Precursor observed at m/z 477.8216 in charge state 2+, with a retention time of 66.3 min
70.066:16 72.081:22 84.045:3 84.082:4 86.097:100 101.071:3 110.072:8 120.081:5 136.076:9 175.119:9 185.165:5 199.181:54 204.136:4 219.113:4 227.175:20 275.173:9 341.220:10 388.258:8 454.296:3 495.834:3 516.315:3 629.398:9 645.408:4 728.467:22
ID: LIVLQLAGK
How sure: 0.99
Mods: none
Molecular formula: C45H83N11O11
Precursor mass error: +1.4 ppm
Share of listed intensity explained: 81%
Backbone bonds with an ion: 6 of 8
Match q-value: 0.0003
Neutral mass: 953.629 Da
Residues whose order the peaks leave open: G8-K9
Interpreted peaks:
* 86.097 = imm. L/I
* 199.181 = a2
* 728.467 = y7
* 72.081 = imm. V
* 227.175 = b2
* 341.220 = internal VLQ
* 275.173 = y3
* 629.398 = y6
* 388.258 = y4
* 204.136 = y2
* 84.082 = imm. K-NH3
* 101.071 = imm. Q
* 516.315 = y5
* 84.045 = imm. Q-NH3

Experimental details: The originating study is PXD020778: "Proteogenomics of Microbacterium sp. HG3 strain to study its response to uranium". Organism: Microbacterium sp. Recorded for this sample: strain: HG3. The digest was prepared with trypsin. Note that the instrument was Q Exactive HF.